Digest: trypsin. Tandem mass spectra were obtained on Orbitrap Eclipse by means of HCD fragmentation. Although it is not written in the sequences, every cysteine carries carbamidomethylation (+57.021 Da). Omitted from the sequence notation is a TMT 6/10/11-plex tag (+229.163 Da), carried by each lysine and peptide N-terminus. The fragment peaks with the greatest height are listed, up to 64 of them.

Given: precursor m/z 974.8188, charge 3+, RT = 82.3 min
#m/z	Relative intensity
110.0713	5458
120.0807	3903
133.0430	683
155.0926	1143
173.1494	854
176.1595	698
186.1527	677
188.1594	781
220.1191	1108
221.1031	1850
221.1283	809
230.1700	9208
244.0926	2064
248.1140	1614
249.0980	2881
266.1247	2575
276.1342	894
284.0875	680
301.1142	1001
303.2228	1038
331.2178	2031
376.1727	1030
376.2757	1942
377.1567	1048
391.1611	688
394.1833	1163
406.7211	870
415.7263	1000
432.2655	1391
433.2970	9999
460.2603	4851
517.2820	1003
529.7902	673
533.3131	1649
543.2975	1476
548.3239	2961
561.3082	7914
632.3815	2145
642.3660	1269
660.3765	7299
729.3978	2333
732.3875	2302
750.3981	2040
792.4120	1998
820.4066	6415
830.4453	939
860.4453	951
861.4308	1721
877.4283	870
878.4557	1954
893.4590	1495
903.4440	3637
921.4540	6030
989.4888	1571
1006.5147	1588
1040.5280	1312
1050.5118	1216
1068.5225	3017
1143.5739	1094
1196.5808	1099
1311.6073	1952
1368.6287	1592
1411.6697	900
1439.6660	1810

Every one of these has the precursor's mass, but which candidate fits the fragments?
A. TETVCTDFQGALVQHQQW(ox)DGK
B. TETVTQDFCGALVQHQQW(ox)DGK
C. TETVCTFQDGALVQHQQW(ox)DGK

Final answer: C, TETVCTFQDGALVQHQQW(ox)DGK.

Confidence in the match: 0.90
Peak assignments: 110.0713 is H immonium; 120.0807 is F immonium; 133.0430 is C(cam) immonium; 230.1700 is whole tag; 244.0926 is int(QD); 266.1247 is int(QH); 276.1342 is int(FQ); 301.1142 is int(QDG); 303.2228 is a1; 331.2178 is b1; 376.2757 is y1; 391.1611 is int(FQD); 394.1833 is int(QHQ); 432.2655 is a2; 433.2970 is y2; 460.2603 is b2; 533.3131 is a3; 543.2975 is b3-H2O; 548.3239 is y3; 561.3082 is b3; 632.3815 is a4; 642.3660 is b4-H2O; 660.3765 is b4; 732.3875 is y4-H2O; 750.3981 is y4; 792.4120 is a5; 820.4066 is b5; 860.4453 is y5-H2O; 861.4308 is y5-NH3; 878.4557 is y5; 893.4590 is a6; 903.4440 is b6-H2O; 921.4540 is b6; 989.4888 is y6-NH3; 1006.5147 is y6; 1040.5280 is a7; 1050.5118 is b7-H2O; 1068.5225 is b7; 1143.5739 is y7; 1196.5808 is b8; 1311.6073 is b9; 1368.6287 is b10; 1411.6697 is a11; 1439.6660 is b11